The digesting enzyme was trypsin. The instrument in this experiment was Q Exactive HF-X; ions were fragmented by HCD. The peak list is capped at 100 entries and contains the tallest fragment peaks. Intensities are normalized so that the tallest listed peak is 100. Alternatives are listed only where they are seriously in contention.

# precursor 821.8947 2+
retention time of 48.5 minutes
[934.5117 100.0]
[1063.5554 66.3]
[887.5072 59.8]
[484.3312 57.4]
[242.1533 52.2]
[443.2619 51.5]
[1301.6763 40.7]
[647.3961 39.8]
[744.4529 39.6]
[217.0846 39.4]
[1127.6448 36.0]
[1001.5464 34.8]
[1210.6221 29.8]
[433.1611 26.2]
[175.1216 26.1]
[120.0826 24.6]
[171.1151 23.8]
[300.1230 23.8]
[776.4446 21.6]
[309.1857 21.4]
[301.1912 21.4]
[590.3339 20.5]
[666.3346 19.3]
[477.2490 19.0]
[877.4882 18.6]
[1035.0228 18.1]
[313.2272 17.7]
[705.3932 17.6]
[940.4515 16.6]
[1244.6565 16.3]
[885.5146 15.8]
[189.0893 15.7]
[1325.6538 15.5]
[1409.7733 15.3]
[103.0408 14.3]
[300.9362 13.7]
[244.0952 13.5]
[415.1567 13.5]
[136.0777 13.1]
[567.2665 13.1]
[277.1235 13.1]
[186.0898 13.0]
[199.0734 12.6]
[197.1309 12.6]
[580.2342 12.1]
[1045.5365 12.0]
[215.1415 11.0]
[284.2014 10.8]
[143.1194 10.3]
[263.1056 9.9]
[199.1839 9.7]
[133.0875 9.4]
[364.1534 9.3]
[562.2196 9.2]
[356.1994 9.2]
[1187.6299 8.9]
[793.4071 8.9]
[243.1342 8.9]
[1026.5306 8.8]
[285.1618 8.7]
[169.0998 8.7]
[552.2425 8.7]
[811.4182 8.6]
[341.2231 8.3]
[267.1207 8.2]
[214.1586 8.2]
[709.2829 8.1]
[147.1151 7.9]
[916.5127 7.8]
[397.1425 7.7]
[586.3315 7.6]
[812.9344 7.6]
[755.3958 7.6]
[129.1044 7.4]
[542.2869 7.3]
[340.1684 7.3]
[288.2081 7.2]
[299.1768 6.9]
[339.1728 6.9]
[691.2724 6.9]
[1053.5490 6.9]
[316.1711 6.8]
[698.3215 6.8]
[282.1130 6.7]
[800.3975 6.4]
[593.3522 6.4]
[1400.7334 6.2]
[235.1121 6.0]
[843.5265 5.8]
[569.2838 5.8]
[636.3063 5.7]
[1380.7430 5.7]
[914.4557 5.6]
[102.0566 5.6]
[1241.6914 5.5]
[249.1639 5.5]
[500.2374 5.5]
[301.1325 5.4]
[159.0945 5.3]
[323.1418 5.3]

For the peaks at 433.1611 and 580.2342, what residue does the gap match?
Observed difference: 147.0731. Matching residue: phenylalanine (F). Residue mass: 147.0684.

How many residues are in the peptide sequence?
14 residues in total.

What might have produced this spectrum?
DTTDFEGTEYPVIR
ID confidence: confident, 99%

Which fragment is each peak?
y1 at 175.1216 | y2 at 288.2081 | y4 at 484.3312 | y5 at 647.3961 | y6 at 776.4446 | y7 at 877.4882 | y8 at 934.5117 | y9 at 1063.5554 | y10 at 1210.6221 | y11 at 1325.6538 | b2 at 217.0846 | b4 at 433.1611 | b5 at 580.2342 | b6 at 709.2829 | y9-18 at 1045.5365 | b2-18 at 199.0734 | b3-18 at 300.1230 | b5-18 at 562.2196 | b6-18 at 691.2724 | a2 at 189.0893 | internal-TDF at 364.1534 | Imm-E at 102.0566 | Imm-F at 120.0826 | Imm-Y at 136.0777

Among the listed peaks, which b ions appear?
b2, b4, b5 and b6.

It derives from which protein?
Large ribosomal subunit protein bL31B (rpmE2, A0AB35FXY5, Leuconostoc gelidum), residues 33 to 46; number of other genes with the same peptide: 1.